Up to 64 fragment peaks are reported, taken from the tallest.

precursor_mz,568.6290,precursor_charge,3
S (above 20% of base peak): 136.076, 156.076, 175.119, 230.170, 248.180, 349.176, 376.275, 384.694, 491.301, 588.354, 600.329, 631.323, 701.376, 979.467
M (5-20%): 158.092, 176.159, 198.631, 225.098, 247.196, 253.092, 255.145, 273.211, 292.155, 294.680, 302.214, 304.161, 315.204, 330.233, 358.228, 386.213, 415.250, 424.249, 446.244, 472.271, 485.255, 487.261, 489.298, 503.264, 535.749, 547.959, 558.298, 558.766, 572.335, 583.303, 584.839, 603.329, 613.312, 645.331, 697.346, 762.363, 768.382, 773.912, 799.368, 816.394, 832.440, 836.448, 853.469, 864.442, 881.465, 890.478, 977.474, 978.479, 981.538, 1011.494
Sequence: [TMT6plex]-QNQTYDHPDK[TMT6plex]
Confidence in the match: very high, 99%
PTMs: a TMT 6/10/11-plex tag on the N-terminus and a TMT 6/10/11-plex tag on K10
Monoisotopic mass: 1702.8680 Da
Error: -1.7 ppm
Intensity explained: 43%
Protein: Transportin-1 (Tnpo, Q86PD5)
Fragment ions: y3 (588.354) | whole tag (230.170) | b6 (979.467) | y1 (376.275) | Imm-Y (136.076) | y2 (491.301) | b4 (701.376) | b3 (600.329) | b1 (358.228) | b2 (472.271) | y3++ (294.680) | b5 (864.442) | b3-NH3 (583.303) | a5 (836.448) | b7++ (558.766) | a1 (330.233) | a3 (572.335)

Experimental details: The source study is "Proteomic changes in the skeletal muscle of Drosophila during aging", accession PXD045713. Source organism: Drosophila melanogaster. Recorded for this sample: run type: fraction series; strain: w1118; material: thorax (skeletal muscle), male; mixed conditions: age 1 week and 8 weeks; fraction: 2. Proteins were cut into peptides with trypsin. The instrument in this experiment was Orbitrap Fusion; ions were fragmented by HCD.